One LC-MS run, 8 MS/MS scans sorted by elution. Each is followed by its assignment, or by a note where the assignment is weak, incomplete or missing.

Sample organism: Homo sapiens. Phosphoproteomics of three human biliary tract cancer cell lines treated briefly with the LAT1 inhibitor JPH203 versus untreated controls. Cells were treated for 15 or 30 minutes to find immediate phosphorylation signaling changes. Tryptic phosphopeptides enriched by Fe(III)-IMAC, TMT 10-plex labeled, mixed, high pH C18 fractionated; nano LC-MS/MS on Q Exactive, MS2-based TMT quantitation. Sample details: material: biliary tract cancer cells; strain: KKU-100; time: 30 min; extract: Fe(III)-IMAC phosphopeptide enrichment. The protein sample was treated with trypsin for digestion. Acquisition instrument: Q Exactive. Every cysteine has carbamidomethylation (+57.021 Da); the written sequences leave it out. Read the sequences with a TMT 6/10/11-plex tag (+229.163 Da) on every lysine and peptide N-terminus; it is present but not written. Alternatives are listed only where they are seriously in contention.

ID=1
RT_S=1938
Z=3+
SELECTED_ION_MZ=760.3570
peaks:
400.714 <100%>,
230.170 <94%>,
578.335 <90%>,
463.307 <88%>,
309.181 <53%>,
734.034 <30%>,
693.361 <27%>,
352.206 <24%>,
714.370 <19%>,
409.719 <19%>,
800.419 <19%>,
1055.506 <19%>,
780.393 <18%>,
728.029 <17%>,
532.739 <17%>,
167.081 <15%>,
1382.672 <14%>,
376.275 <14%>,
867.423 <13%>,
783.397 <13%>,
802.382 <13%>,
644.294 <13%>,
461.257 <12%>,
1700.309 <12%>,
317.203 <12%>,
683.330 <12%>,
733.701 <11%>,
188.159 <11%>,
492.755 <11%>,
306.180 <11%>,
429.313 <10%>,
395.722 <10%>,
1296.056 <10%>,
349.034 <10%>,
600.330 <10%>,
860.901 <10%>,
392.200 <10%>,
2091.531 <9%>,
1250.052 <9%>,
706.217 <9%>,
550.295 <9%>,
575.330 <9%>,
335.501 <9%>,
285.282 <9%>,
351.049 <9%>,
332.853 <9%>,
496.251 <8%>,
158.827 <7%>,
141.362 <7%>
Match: SSGRNSPS[+79.9663]AASTSSN[+0.9840]DSK, 90%
Mass error: +0.5 ppm
Assignments: intact tag = 230.170, b4++ = 309.181, b1 = 317.203, y1 = 376.275, b6-H2O++ = 400.714, b6++ = 409.719, b3 = 461.257, y2 = 463.307, b8-H3PO4++ = 492.755, b8-H2O++ = 532.739, y3 = 578.335, b4-NH3 = 600.330, y4 = 693.361, b5-NH3 = 714.370, y5 = 780.393, b6-H2O = 800.419, b15-H3PO4++ = 802.382, y6 = 867.423, y8 = 1055.506

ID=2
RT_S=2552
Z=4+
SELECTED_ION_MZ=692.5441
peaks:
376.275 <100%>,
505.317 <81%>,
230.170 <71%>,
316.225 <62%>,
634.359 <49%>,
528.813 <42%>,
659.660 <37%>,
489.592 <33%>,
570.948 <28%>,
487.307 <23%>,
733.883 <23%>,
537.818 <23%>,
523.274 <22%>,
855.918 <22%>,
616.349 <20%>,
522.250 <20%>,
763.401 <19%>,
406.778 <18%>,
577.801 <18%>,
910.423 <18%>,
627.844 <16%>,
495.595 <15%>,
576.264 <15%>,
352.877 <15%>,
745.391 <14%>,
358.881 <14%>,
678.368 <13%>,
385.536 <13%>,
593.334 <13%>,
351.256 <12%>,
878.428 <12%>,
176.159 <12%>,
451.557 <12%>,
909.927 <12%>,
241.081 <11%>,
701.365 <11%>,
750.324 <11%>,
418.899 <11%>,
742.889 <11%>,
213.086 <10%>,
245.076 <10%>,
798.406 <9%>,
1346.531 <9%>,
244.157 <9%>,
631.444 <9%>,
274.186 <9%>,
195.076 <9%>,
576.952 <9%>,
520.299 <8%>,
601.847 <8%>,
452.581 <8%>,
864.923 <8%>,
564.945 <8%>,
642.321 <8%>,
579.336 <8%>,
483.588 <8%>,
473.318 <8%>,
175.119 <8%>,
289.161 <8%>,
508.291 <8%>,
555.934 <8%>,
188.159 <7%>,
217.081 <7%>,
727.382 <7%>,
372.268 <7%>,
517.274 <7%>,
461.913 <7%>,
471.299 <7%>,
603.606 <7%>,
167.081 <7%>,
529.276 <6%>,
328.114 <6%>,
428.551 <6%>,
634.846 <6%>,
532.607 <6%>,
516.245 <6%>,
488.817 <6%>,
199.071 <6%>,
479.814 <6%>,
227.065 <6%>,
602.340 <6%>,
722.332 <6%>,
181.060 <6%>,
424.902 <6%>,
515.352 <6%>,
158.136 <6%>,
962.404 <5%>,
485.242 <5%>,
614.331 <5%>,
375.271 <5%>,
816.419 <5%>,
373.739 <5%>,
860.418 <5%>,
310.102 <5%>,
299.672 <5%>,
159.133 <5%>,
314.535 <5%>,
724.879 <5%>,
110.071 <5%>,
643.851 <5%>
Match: KRS[+79.9663]EDES[+79.9663]ET[+79.9663]EDEEEK, 98%
Mass error: -2.1 ppm
Assignments: intact tag = 230.170, y2-H2O++ = 244.157, b2++ = 372.268, y1 = 376.275, b5+++ = 385.536, b3-H3PO4++ = 406.778, b6+++ = 428.551, b4-H3PO4++ = 471.299, y2-H2O = 487.307, y2 = 505.317, b5-H3PO4++ = 528.813, b5++ = 577.801, b6-H3PO4++ = 593.334, y3-H2O = 616.349, y3 = 634.359, b6++ = 642.321, y4-H2O = 745.391, y4 = 763.401, y5-H2O = 860.418, y5 = 878.428

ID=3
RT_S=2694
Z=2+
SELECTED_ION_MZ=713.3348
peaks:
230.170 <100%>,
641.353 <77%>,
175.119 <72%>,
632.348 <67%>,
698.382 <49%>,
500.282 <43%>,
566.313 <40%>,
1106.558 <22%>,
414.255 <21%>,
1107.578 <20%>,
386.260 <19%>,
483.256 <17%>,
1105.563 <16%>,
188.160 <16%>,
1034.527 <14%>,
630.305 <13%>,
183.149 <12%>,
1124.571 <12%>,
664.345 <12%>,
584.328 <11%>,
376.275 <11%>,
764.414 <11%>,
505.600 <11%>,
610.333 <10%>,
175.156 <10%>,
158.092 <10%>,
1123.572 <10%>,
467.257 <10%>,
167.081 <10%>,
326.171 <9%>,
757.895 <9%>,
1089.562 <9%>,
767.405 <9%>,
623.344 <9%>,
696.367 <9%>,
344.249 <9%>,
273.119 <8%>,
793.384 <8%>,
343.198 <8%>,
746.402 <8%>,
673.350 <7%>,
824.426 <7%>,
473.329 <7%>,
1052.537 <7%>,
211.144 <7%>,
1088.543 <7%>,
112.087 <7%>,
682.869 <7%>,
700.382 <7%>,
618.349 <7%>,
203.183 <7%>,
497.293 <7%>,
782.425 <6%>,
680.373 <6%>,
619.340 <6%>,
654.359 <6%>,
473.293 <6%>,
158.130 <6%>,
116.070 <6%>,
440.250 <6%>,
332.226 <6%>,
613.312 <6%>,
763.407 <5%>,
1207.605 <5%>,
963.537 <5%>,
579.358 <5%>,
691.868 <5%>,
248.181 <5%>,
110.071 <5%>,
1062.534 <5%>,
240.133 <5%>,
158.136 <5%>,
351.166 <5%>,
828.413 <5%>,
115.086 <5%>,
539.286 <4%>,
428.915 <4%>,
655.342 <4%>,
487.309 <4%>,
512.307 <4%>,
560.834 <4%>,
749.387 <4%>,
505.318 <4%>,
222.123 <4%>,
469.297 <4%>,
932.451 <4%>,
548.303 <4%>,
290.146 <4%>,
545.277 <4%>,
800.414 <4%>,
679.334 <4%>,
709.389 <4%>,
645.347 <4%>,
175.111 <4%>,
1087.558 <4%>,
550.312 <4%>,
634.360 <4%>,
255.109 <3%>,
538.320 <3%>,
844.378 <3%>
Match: PSM[+15.9949]S[+79.9663]PTPLDR, 99%
Mass error: -1.6 ppm
Assignments: immonium R-NH3 = 112.087, y1-NH3 = 158.092, y1 = 175.119, intact tag = 230.170, y2-NH3 = 273.119, y2 = 290.146, internal PLD = 326.171, a2 = 386.260, b2 = 414.255, y4-NH3 = 483.256, b3-CH4SO = 497.293, y4 = 500.282, b4-H3PO4 = 630.305, p-H3PO4++ = 664.345, y6-H2O = 680.373, y6 = 698.382, y7-H3PO4 = 767.405, b6-H3PO4 = 828.413

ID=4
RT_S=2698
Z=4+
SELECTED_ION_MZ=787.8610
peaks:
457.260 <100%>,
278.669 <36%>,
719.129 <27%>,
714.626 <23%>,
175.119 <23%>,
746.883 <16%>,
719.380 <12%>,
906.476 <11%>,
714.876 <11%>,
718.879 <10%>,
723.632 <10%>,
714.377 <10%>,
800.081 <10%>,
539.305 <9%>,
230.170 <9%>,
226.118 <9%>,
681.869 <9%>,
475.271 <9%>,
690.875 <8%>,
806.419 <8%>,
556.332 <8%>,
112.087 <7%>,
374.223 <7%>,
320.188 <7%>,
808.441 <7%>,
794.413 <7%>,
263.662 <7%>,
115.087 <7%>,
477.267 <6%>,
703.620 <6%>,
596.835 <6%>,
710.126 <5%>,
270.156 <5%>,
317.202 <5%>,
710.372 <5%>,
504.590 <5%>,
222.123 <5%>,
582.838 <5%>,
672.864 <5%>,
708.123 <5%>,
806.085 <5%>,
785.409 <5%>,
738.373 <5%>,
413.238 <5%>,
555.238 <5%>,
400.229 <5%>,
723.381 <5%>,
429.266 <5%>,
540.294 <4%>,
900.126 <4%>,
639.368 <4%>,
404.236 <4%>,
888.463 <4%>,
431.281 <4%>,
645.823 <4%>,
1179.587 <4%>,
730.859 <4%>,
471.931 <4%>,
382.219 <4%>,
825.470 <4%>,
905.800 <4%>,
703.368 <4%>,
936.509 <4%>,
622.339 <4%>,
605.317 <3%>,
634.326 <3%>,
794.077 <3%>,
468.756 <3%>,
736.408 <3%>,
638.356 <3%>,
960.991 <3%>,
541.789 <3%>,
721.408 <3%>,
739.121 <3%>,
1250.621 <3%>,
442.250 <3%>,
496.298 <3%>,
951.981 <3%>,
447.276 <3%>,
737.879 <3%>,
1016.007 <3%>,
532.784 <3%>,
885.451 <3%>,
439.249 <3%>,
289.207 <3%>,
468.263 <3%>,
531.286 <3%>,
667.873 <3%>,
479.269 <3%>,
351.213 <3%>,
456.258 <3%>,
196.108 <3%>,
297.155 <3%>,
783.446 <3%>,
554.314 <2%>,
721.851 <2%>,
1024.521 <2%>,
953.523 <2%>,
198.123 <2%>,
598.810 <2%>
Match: SGT[+79.9663]PPRQGSITS[+79.9663]PQANEQSVT[+79.9663]PQRR, 90%; SGT[+79.9663]PPRQGSIT[+79.9663]SPQANEQSVT[+79.9663]PQRR, 5%
Mass error: +1.4 ppm
Assignments under the best match: immonium R-NH3 = 112.087, y1 = 175.119, internal PQ-CO = 198.123, internal PQ = 226.118, intact tag = 230.170, y4-NH3++ = 270.156, y4++ = 278.669, a1 = 289.207, internal PQA = 297.155, b1 = 317.202, y5-H3PO4++ = 320.188, internal PPR = 351.213, b2 = 374.223, internal PRQ = 382.219, b6-H3PO4++ = 404.236, y7-H3PO4++ = 413.238, y3-NH3 = 442.250, b3-H3PO4 = 457.260, b7-H3PO4++ = 468.263, y8-H3PO4++ = 477.267, internal PPRQ = 479.269, y4-NH3 = 539.305, b9-H3PO4++ = 540.294, y9-H3PO4++ = 541.789, b4-H3PO4 = 554.314, b3 = 555.238, y4 = 556.332, b10-H3PO4++ = 596.835, y10-H3PO4++ = 598.810, y11-H3PO4++ = 634.326, y5-H3PO4 = 639.368, b10++ = 645.823, b12-H3PO4++ = 730.859, y13-H3PO4++ = 746.883, y7-H3PO4 = 825.470, y8-H3PO4 = 953.523

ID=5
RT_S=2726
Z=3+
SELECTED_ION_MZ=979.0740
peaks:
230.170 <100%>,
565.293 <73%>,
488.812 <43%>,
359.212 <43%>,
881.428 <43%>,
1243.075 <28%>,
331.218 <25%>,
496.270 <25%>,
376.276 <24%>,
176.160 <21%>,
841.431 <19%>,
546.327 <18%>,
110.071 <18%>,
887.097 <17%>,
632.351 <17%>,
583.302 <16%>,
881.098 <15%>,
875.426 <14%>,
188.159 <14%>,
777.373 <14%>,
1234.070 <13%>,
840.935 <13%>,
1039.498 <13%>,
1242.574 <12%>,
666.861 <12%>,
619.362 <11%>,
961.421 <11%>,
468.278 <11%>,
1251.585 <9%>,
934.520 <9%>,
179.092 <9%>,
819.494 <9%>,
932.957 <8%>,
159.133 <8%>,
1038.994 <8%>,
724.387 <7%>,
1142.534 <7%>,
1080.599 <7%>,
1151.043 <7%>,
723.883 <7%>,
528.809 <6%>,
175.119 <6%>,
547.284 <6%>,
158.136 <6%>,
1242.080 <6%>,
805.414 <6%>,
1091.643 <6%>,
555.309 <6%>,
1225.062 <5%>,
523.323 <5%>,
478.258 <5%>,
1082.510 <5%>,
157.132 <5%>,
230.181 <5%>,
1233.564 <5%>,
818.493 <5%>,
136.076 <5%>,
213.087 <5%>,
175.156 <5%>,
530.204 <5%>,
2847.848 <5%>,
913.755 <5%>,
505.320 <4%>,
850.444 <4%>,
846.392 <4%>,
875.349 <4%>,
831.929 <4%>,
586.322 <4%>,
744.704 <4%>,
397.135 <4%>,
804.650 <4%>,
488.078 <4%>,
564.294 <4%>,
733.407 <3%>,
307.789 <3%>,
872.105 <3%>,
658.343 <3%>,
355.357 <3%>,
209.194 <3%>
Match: EHS[+79.9663]PDS[+79.9663]DAYNS[+79.9663]GDDKNEK, 99%
Mass error: +1.2 ppm
Assignments: immonium H = 110.071, immonium Y = 136.076, internal PD = 213.087, intact tag = 230.170, a1 = 331.218, b1 = 359.212, y1 = 376.276, a2 = 468.278, b2-H2O = 478.258, y4++ = 488.812, b2 = 496.270, y2 = 505.320, b7-H3PO4++ = 530.204, y5++ = 546.327, b3-H3PO4 = 565.293, y3 = 619.362, y7++ = 632.351, y8-H3PO4++ = 666.861, y9-H3PO4++ = 723.883, y9-H3PO4++ isotope = 724.387, b5-H3PO4 = 777.373, y10-H3PO4++ = 805.414, y11-H3PO4++ = 840.935, y11-H3PO4++ isotope = 841.431, b5 = 875.349, y5 = 1091.643

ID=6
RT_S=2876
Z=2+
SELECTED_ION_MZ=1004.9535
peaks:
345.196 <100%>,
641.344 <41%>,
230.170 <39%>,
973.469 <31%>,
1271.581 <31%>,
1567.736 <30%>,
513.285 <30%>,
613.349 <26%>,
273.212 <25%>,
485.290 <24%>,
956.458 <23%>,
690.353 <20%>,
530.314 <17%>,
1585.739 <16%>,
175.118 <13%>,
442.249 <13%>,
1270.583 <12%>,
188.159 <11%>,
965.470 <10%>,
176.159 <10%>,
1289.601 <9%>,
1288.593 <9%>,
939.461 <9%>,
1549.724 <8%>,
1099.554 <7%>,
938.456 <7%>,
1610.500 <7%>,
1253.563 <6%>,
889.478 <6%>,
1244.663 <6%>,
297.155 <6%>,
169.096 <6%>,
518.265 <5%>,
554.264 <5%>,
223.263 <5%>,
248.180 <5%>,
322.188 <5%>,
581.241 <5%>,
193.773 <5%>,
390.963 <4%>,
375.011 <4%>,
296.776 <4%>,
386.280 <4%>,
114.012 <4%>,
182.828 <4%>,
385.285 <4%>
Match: DPAQPMS[+79.9663]PGEATQSGAR, 99%
Mass error: +0.0 ppm
Assignments: internal PA = 169.096, y1 = 175.118, intact tag = 230.170, internal PAQ = 297.155, b1 = 345.196, b2 = 442.249, a3 = 485.290, b3 = 513.285, y5 = 518.265, a4 = 613.349, b4 = 641.344, y7 = 690.353, b7-H3PO4 = 938.456, y10 = 973.469, y13-H3PO4 = 1270.583

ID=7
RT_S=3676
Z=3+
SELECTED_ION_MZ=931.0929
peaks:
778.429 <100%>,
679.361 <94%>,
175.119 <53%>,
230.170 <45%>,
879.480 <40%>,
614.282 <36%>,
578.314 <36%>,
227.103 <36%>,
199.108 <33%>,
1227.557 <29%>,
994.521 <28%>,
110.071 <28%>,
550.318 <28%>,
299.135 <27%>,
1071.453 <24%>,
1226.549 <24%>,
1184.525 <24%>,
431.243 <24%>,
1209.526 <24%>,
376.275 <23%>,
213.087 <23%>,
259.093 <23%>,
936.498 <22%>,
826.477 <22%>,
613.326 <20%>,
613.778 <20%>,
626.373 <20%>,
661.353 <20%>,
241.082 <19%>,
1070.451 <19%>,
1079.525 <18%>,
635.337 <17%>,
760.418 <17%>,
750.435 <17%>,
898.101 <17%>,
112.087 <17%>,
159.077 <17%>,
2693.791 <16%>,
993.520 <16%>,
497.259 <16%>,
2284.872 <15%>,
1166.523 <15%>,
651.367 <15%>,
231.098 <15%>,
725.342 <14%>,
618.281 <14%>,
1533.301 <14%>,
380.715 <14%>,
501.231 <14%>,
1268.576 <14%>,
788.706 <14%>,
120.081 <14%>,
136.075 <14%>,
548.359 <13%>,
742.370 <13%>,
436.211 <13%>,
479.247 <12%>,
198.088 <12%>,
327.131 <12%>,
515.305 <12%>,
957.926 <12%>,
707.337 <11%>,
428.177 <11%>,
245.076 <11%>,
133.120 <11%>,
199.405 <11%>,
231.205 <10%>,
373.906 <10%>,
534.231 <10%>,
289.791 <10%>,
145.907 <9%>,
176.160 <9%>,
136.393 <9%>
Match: GSGFTVTGGTEELPEEEGGGGS[+79.9663]GGRR isolated at M+2, 90%
Assignments: immonium R-NH3 = 112.087, immonium F = 120.081, y1 = 175.119, intact tag = 230.170, b3 = 431.243, y10-H3PO4++ = 436.211, a4 = 550.318, b4 = 578.314, y13-H3PO4++ = 613.778, y13-H3PO4++ isotope = 614.282, a5 = 651.367, b5-H2O = 661.353, b5 = 679.361, y9-H3PO4 = 742.370, a6 = 750.435, b6-H2O = 760.418, b6 = 778.429, b7 = 879.480, b8 = 936.498, b9 = 993.520, b9 isotope = 994.521, y13-H3PO4 = 1226.549, y13-H3PO4 isotope = 1227.557

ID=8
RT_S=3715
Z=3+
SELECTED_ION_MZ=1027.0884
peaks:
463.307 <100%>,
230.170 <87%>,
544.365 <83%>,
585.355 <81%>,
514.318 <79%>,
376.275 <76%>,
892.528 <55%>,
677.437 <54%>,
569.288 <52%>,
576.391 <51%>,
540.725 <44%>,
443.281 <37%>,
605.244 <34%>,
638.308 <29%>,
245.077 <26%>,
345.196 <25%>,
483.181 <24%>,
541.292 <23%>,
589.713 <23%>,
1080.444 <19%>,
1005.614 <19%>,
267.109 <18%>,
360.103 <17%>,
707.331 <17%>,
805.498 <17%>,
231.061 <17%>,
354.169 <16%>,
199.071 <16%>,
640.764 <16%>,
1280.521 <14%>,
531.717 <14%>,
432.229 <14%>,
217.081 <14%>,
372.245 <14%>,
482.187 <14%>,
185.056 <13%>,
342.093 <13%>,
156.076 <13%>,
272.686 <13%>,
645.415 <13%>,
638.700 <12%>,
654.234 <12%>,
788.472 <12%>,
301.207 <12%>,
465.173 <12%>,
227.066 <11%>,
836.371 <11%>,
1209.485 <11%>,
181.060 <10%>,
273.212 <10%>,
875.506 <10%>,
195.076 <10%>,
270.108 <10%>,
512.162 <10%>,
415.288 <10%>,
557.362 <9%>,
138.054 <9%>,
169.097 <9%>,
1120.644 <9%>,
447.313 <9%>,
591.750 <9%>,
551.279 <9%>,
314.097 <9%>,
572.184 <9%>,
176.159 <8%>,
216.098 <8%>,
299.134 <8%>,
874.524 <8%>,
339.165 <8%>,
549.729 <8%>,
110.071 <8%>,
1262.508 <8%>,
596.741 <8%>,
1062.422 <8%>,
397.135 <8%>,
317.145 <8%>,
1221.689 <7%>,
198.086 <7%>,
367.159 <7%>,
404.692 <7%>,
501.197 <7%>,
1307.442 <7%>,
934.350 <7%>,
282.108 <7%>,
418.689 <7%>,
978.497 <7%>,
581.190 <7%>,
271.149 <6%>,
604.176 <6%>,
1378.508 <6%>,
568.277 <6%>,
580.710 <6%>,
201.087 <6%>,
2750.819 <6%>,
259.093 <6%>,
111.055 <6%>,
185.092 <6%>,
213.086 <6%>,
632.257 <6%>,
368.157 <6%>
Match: DSHS[+79.9663]S[+79.9663]EEDEAS[+79.9663]SQTDLSQTISK, 55%; DSHS[+79.9663]S[+79.9663]EEDEASS[+79.9663]QTDLSQTISK, 40%
Assignments under the best match: immonium H = 110.071, intact tag = 230.170, internal SQT-H2O = 299.134, internal SQT = 317.145, b1 = 345.196, y1 = 376.275, b2 = 432.229, y2 = 463.307, a3 = 541.292, b3-H2O = 551.279, b3 = 569.288, b7-H2O++ = 572.184, y3 = 576.391, b7++ = 581.190, b8-H3PO4++ = 589.713, b4-H3PO4 = 638.308, b8++ = 638.700, b9-H3PO4++ = 654.234, y4 = 677.437, y5-NH3 = 788.472, y5 = 805.498, y6-H2O = 874.524, y6-NH3 = 875.506, y6 = 892.528, b6-H3PO4 = 934.350, y7 = 1005.614, y8 = 1120.644, y9 = 1221.689, b10-H3PO4 = 1378.508